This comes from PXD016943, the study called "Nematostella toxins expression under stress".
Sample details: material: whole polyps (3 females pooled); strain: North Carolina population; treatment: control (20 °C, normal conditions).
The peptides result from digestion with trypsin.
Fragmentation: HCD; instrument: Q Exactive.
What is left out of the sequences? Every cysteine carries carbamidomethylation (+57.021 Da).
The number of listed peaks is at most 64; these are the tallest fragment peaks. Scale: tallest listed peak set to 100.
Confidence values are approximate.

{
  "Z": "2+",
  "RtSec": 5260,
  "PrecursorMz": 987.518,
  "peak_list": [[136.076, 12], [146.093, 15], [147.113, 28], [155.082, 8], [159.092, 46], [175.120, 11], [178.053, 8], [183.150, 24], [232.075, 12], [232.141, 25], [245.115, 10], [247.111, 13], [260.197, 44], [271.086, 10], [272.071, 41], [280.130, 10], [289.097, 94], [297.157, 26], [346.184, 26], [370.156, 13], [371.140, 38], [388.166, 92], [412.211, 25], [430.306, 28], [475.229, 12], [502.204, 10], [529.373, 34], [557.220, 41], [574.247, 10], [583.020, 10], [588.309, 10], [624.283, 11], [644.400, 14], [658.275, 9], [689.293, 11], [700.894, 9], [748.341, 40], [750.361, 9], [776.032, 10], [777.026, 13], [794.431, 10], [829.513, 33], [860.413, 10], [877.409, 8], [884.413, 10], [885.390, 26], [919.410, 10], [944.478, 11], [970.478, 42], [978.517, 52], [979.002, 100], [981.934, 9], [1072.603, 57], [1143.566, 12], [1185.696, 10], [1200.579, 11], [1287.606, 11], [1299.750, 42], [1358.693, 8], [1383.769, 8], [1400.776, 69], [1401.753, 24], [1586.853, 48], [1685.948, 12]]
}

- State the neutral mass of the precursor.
  1973.021 Da, i.e. (m/z − 1.00728) × 2.

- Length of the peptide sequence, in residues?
  17 residues in total.

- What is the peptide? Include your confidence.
  QCVWTNINEGKDVGLIK [99%]

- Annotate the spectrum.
  147.113 [y1+] | 159.092 [imm W] | 260.197 [y2+] | 271.086 [b2-H2O+] | 272.071 [b2-NH3+] | 289.097 [b2+] | 370.156 [b3-H2O+] | 371.140 [b3-NH3+] | 388.166 [b3+] | 430.306 [y4+] | 529.373 [y5+] | 557.220 [b4-NH3+] | 574.247 [b4+] | 644.400 [y6+] | 658.275 [b5-NH3+] | 700.894 [y13++] | 829.513 [y8+] | 884.413 [b7-H2O+] | 885.390 [b7-NH3+] | 978.517 [parent-H2O++] | 979.002 [parent-NH3++] | 1072.603 [y10+] | 1185.696 [y11+] | 1299.750 [y12+] | 1383.769 [y13-NH3+] | 1400.776 [y13+] | 1586.853 [y14+] | 1685.948 [y15+]

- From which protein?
  CTHRC1 C-terminal domain-containing protein (NEMVEDRAFT_v1g197953, A7RJB4), residues 76 to 92.